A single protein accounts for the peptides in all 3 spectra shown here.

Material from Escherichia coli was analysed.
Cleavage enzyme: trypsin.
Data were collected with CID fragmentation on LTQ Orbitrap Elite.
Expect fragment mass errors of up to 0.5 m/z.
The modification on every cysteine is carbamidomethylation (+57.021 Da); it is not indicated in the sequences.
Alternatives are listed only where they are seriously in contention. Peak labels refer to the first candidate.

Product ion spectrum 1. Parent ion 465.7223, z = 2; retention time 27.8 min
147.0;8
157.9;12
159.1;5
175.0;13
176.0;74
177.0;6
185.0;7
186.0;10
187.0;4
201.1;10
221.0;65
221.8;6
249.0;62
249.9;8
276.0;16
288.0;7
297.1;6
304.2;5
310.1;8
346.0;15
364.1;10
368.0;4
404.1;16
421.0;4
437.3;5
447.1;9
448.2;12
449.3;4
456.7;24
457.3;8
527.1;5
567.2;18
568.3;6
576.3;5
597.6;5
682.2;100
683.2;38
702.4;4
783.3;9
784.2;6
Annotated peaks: [(175.0, "y1 +R"), (276.0, "y2 +T"), (404.1, "y3 +Q"), (567.2, "y4 +Y"), (682.2, "y5 +D"), (783.3, "y6 +T"), (249.0, "b2 +FT"), (364.1, "b3 +D"), (527.1, "b4 +Y"), (346.0, "b3-H2O"), (221.0, "a2"), (456.7, "prec-H2O^2"), (568.3, "y4 isotope"), (683.2, "y5 isotope")]
Assignment: FTDYQTR (very strong)

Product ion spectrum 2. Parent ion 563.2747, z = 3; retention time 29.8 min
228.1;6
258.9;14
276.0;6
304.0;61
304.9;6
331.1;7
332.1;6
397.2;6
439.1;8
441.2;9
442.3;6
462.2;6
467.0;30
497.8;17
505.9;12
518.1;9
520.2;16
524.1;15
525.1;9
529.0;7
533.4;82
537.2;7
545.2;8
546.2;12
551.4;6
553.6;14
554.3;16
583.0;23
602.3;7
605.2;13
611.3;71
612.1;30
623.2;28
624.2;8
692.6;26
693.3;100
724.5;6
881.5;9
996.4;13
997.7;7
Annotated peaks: [(724.5, "y7"), (441.2, "y8^2 +R"), (497.8, "y9^2 +N"), (533.4, "y10^2 +A"), (583.0, "y11^2 +V"), (611.3, "y12^2 +G"), (693.3, "y13^2 +Y"), (462.2, "y13^3"), (304.0, "b3 +DGM"), (467.0, "b4 +Y"), (524.1, "b5 +G"), (623.2, "b6 +V"), (602.3, "y12-H2O^2"), (605.2, "b6-H2O"), (276.0, "a3"), (505.9, "y14^3 or b5-H2O"), (624.2, "b6 isotope")]
Assignment: DGMYGVANRPNGTAHK (very strong)

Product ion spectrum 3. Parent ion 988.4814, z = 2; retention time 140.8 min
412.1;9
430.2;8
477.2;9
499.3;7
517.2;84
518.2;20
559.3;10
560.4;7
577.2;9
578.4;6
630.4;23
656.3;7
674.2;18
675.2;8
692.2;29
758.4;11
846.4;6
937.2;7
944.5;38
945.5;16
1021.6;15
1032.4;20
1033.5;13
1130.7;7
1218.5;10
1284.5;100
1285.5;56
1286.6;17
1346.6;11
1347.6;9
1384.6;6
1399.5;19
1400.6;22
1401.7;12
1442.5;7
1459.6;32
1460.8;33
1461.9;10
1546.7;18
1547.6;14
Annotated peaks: [(517.2, "y5"), (630.4, "y6 +L"), (758.4, "y7 +Q"), (944.5, "y8 +W"), (1130.7, "y9 +W"), (1284.5, "y11 +PG"), (1399.5, "y12 +D"), (1546.7, "y13 +F"), (430.2, "b4"), (577.2, "b5 +F"), (692.2, "b6 +D"), (846.4, "b8 +PG"), (1032.4, "b9 +W"), (1218.5, "b10 +W"), (1346.6, "b11 +Q"), (1459.6, "b12 +L"), (499.3, "y5-H2O"), (412.1, "b4-H2O"), (559.3, "b5-H2O"), (674.2, "b6-H2O"), (1442.5, "b12-NH3"), (518.2, "y5 isotope"), (945.5, "y8 isotope"), (1033.5, "b9 isotope"), (1285.5, "y11 isotope"), (1347.6, "b11 isotope"), (1460.8, "b12 isotope"), (1547.6, "y13 isotope")]
Assignment: NTTLFDPGWWQLPGSEK (very strong)

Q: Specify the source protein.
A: Peptidoglycan D,D-transpeptidase MrdA (mrdA, P0AD67).

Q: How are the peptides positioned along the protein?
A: FTDYQTR (47-53), NTTLFDPGWWQLPGSEK (349-365), DGMYGVANRPNGTAHK (517-532).

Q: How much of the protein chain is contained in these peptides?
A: A total of 40 of 633 residues (6%).